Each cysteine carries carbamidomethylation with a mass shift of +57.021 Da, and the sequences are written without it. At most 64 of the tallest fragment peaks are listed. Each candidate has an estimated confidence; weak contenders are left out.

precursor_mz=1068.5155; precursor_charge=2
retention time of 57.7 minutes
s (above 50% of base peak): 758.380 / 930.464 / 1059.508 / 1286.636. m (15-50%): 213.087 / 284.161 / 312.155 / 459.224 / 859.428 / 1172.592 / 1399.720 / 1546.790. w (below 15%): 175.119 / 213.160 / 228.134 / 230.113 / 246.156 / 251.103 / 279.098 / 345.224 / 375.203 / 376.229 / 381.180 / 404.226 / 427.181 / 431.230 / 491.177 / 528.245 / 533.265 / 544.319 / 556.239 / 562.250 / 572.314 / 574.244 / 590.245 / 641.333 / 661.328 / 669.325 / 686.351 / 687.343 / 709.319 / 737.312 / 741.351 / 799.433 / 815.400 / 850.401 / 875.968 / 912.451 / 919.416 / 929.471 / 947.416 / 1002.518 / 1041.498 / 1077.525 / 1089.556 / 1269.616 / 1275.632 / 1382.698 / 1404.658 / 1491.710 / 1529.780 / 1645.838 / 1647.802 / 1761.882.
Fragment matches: 175.119 (y1) | 246.156 (y2) | 404.226 (y4) | 533.265 (y5) | 661.328 (y7) | 758.380 (y8) | 859.428 (y9) | 930.464 (y10) | 1059.508 (y11) | 1172.592 (y12) | 1286.636 (y13) | 1399.720 (y14) | 1546.790 (y15) | 929.471 (y18^2) | 279.098 (b2) | 491.177 (b4) | 590.245 (b5) | 737.312 (b6) | 850.401 (b7) | 1077.525 (b9) | 741.351 (y8-17) | 912.451 (y10-18) | 1041.498 (y11-18) | 1269.616 (y13-17) | 1382.698 (y14-17) | 947.416 (b8-17) | 251.103 (a2) | 562.250 (a5) | 709.319 (a6) | 213.087 (internal PD) | 228.134 (internal LN) | 230.113 (internal SAA) | 312.155 (internal PDV) | 375.203 (internal FLN) | 459.224 (internal PDVF) | 686.351 (internal PDVFLN)
Proposed sequence: DYPDVFLNLEATPGAESAAR
How sure: firm
Chemical formula: C94H142N24O33
Calculated monoisotopic mass: 2135.0171 Da
Share of listed intensity explained: 79%
Protein: ABC transporter ATP-binding protein (FRAAL1581, Q0RQD9)
Residues: 502-521
Organism: Frankia alni
Observed mass: 2135.016 Da
Stretches of unproven order: D1-Y2, P3-D4, G14-A15, S17-A18
Probable second peptide in the scan: VLYIGVSEWSAEQITDAVR (2+, m/z 1068.55): 213.160 (b2) | 345.224 (y3) | 1002.518 (y9) | 1089.556 (y10) | 1275.632 (y11) | 1491.710 (y13) | 1647.802 (y15)

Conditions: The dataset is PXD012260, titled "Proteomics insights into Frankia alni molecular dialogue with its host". The sample was prepared from Frankia alni ACN14a. Recorded for this sample: strain: ACN14a. Proteins were subjected to digestion with trypsin. Tandem mass spectra were obtained on Q Exactive.